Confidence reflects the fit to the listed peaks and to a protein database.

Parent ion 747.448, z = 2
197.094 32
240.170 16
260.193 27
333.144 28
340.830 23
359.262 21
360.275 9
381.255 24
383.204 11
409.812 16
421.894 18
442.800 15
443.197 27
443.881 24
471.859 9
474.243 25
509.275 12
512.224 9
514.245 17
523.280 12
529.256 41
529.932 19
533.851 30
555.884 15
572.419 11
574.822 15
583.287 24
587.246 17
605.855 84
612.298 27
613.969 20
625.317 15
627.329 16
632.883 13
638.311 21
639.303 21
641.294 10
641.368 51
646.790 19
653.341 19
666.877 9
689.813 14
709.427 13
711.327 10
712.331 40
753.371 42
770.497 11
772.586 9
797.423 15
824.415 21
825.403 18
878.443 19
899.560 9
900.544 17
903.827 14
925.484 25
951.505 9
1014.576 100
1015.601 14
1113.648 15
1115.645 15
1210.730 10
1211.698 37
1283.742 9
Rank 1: VIAPVDEAQLVVLK [firm, 99%]
Modified residues: none; Elemental formula: C69H120N16O20; Intensity explained: 25%; Observed mass: 1492.881 Da
Ion assignments: {"260.193": "y2", "359.262": "y3", "770.497": "y7", "899.560": "y8", "1014.576": "y9", "1113.648": "y10", "605.855": "y11(2+)", "641.368": "y12(2+)", "381.255": "b4"}

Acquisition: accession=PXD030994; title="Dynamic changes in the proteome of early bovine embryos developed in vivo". The analysed material came from Bos taurus. Sample conditions: strain: Holstein (donor dams); material: pooled embryos; setting: developed in vivo; time: blastocyst. Protease used: trypsin. What were the spectra measured on? timsTOF Pro.